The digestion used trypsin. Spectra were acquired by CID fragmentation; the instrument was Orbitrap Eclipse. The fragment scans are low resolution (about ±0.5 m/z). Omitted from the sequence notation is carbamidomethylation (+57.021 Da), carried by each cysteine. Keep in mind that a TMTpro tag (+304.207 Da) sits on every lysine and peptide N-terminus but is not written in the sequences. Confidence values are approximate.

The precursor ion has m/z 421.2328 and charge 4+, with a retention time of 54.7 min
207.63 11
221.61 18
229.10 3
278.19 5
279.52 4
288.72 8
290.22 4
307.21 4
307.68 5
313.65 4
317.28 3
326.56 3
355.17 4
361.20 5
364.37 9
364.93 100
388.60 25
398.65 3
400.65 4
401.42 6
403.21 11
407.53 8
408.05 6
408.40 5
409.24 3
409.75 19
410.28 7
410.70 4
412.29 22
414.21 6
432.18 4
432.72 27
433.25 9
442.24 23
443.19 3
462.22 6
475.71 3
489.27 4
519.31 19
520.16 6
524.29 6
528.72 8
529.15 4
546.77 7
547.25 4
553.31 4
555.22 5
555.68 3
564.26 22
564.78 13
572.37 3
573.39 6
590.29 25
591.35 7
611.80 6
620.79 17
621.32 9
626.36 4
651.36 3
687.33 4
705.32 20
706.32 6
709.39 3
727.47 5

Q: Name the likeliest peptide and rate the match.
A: HLATHLDAGTWR
Estimated confidence: 0.99

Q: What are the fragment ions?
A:
b1^2 221.61
y2 361.20
b4^2 364.37
b8^3 388.60
y7^2 409.75
b5^2 432.72
b1 442.24
b1 iso1 443.19
y3 462.22
y4 519.31
y4 iso1 520.16
y9^2 528.72
y10^2 564.26
y5 590.29
y5 iso1 591.35
y11^2 620.79
b3 626.36
y6 705.32
y6 iso1 706.32
b4 727.47